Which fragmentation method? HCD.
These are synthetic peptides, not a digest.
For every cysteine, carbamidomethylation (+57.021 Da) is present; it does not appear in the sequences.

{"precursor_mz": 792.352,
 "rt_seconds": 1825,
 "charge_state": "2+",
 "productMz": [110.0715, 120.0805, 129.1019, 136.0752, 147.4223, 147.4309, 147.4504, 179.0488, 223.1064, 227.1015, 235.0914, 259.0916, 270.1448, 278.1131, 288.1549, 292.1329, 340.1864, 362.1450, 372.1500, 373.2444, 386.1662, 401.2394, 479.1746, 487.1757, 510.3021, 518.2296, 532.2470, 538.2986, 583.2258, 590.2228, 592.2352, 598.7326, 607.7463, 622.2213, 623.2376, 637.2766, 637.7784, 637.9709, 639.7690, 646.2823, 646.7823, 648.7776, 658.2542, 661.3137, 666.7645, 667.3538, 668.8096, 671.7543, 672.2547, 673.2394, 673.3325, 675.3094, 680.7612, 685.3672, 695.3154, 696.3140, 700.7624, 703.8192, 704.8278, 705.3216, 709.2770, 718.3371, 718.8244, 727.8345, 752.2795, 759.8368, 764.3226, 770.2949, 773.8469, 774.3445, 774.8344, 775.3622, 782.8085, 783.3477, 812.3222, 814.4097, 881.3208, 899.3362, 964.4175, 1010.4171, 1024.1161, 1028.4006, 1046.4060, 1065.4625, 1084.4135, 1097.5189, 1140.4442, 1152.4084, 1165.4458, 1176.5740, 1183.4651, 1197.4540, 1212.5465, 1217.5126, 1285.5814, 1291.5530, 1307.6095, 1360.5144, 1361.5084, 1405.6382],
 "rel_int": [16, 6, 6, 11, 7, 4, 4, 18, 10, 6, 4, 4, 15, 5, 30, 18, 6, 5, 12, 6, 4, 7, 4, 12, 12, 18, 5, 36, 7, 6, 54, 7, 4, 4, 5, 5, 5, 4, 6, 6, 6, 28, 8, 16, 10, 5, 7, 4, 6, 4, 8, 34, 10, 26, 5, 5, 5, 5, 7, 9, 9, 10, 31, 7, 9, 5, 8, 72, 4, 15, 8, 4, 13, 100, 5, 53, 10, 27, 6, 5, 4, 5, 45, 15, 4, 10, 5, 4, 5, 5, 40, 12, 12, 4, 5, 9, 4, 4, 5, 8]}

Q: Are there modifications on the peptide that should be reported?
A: No, none to report.

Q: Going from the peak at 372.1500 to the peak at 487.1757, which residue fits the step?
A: Gap of 115.0257 observed, consistent with residue mass 115.0269 for aspartate (D).

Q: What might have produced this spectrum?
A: {"SSIIHFEPGEDHSE": "almost certain"}

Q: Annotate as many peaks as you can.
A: 783.3477 precursor-H2O++; 770.2949 y7; 592.2352 y10++; 814.4097 b7; 1046.4060 y9; 1183.4651 y10; 538.2986 b5; 675.3094 b12++; 718.8244 b13++; 288.1549 b3; 648.7776 y11++; 899.3362 y8; 685.3672 b6; 110.0715 imm H; 270.1448 b3-H2O; 372.1500 y3; 487.1757 y4; 510.3021 a5; 1212.5465 b11; 1097.5189 b10; 881.3208 y8-H2O; 705.3216 y12++; 752.2795 y7-H2O; 583.2258 y10-H2O++; 401.2394 b4; 639.7690 y11-H2O++; 373.2444 a4; 227.1015 int(EP); 120.0805 imm F; 1028.4006 y9-H2O; 667.3538 b6-H2O; 696.3140 y12-H2O++; 623.2376 int(PGEDHS); 1165.4458 y10-H2O; 673.2394 y6; 235.0914 y2

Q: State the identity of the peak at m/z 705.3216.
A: You are looking at y12++ at m/z 705.3216, which corresponds to the last 12 residues (IIHFEPGEDHSE), charge 2+.

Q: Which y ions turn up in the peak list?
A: y2, y3, y4, y6, y7, y8, y9, y10, y11 and y12.